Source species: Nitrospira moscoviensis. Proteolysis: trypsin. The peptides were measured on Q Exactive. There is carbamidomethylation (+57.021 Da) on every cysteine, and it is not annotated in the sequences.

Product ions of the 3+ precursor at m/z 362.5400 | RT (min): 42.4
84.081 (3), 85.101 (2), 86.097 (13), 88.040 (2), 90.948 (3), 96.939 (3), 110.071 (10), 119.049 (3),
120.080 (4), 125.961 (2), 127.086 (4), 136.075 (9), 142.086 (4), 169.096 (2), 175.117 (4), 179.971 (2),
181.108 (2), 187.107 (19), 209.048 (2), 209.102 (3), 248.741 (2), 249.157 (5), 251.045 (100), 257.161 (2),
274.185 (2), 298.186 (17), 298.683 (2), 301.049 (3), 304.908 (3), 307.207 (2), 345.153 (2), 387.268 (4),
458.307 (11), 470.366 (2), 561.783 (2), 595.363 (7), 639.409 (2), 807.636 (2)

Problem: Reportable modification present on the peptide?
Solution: Modifications to report: none.

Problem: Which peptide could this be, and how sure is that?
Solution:
1) DVYIHALVR [0.99]

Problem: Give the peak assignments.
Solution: immonium L/I 86.097 | a1+ 88.040 | immonium H 110.071 | immonium Y 136.075 | y1+ 175.117 | a2+ 187.107 | y2-NH3+ 257.161 | y2+ 274.185 | y5++ 298.186 | y3+ 387.268 | y4+ 458.307 | y5+ 595.363

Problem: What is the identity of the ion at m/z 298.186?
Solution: The ion y5++ accounts for m/z 298.186: the last 5 residues (HALVR), charge 2+.

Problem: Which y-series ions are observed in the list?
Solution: y1, y2, y3, y4 and y5.

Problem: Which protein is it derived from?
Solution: Valine--tRNA ligase (valS, A0A0K2GDE5), residues 542 to 550.

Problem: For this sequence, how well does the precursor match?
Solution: That is an error of -4.4 ppm, since the calculated m/z is 362.5416.